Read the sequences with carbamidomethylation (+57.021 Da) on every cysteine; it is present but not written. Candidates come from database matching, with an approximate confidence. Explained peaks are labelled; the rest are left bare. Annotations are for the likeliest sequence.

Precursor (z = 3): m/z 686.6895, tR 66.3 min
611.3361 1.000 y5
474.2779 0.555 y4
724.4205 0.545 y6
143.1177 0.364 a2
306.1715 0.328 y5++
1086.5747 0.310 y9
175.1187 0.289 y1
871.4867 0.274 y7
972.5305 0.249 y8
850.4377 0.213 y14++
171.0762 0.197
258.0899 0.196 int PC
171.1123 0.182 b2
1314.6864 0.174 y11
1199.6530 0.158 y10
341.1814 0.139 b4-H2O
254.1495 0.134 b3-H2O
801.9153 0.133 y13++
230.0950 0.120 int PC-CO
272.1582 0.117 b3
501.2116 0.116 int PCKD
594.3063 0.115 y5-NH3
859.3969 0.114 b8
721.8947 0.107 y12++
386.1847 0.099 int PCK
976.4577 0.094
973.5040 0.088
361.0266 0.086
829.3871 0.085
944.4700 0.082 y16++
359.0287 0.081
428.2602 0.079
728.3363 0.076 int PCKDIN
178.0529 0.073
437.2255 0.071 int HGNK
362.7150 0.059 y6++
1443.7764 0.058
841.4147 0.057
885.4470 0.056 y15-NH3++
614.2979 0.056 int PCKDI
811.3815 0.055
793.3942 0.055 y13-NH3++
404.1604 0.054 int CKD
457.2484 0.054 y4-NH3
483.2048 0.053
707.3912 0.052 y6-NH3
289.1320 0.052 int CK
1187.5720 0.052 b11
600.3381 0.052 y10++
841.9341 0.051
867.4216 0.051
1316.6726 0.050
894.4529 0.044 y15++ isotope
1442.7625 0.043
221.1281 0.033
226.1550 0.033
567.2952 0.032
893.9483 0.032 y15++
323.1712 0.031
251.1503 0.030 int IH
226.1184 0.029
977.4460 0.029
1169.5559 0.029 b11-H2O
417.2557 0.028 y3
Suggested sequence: GLTSPCKDINTFIHGNKR
ID confidence: confident
PTMs: only the fixed ones
Calculated mass: 2057.0476 Da
Intensity explained: 83%
Bond coverage: 15 of 17
Species: Homo sapiens
Order taken from the database: G1-L2, N16-K17

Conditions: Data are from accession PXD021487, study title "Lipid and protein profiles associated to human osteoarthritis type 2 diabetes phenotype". The sample was obtained from Homo sapiens. Sample conditions: material: cartilage tissue; clinical group: osteoarthritis; extract: tryptic peptide digest. Proteins were digested with trypsin. Tandem mass spectra were obtained on Q Exactive by means of HCD fragmentation.